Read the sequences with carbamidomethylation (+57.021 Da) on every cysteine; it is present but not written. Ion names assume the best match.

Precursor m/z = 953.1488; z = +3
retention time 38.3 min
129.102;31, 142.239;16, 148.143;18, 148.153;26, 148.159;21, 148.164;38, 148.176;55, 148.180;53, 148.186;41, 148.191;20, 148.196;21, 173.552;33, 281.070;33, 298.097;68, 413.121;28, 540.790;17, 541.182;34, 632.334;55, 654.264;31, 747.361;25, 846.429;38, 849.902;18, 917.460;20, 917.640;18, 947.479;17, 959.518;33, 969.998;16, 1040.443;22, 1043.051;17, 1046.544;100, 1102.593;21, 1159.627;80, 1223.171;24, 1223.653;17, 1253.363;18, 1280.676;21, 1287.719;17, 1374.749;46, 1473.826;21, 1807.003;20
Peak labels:
- y6, 632.334
- y7 +D, 747.361
- y8 +V, 846.429
- y9 +L, 959.518
- y10 +S, 1046.544
- y11 +I, 1159.627
- y12 +K, 1287.719
- y13 +S, 1374.749
- y14 +V, 1473.826
- y21^2, 1102.593
- y23^2 +QL, 1223.171
- y24^2 +D, 1280.676
- b2 +CH, 298.097
- b3 +D, 413.121
- b4 +Q, 541.182
- b5 +L, 654.264
- b9, 1040.443
- b15^2, 849.902
- y20-18^2, 1043.051
- precursor-17^3, 947.479
Candidate: CHDQLTGLDSEKVSKISLVDLAGSER (0.99)
Mods: only the fixed ones
Molecular formula: C119H201N35O44S
Calculated mass: 2856.4287 Da
Bonds covered: 14 of 25

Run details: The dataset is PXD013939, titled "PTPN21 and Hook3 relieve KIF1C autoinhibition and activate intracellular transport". Sample species: Homo sapiens. Purified KIF1C-GFP (with or without PTPN21-FERM) crosslinked with BS3 or EDC/sulfo-NHS, quenched, reduced, alkylated, trypsin digested, C18 stage-tip desalted; nano LC-MS/MS on Orbitrap Fusion, HCD, top speed mode. Sample details: material: purified recombinant KIF1C-GFP; treatment: none (KIF1C alone); salt: 150 mM NaCl. The proteins were cleaved with trypsin. Measured on Orbitrap Fusion.